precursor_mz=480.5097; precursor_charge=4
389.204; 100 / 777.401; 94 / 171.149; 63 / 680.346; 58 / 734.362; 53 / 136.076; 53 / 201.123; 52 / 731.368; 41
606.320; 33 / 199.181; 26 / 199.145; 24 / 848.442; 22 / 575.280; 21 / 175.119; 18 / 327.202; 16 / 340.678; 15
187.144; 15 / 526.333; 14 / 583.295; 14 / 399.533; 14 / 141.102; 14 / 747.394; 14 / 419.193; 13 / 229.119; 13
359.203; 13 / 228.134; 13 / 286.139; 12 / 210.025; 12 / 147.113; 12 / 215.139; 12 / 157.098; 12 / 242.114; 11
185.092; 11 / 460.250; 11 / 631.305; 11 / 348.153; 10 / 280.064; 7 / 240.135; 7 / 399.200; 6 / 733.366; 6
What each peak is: y1 +R at 175.12, y3 +SP at 359.20, y5 +SH at 583.30, y6 +P at 680.35, y6^2 at 340.68, y7 +P at 777.40, y7^2 at 389.20, y8 +A at 848.44, y11^3 +PSY at 399.20, b2 +VV at 199.15, b3 +Q at 327.20, b5 +KA at 526.33, a2 at 171.15, PS-28 internal at 157.10, PS internal at 185.09, VQ internal at 228.13, PSY internal at 348.15, PSYA internal at 419.19, imm Y at 136.08
ID: VVQKAPTPSYAPPSHSPR
Est. probability: 99%
PTMs: none; Calculated mass: 1918.0061 Da; Precursor mass error: +1.9 ppm; Explained intensity: 59%; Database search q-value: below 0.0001; Residues the ladder does not order: K4-A5, P6-T7, P8-Y10, S14-H15, S16-P17
Probable second peptide in the scan: DLGVDTSPR/2 at m/z 480.24, with b2 at 229.12, b3 at 286.14, y4 at 460.25, y5 at 575.28, y7 at 731.37

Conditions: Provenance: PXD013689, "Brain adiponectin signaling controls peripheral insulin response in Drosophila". The sample derives from Drosophila melanogaster. Conditions of this sample: material: whole larvae lysate; extract: anti-Myc immunoprecipitation. Proteins were proteolysed with trypsin. Acquisition was done on Q Exactive.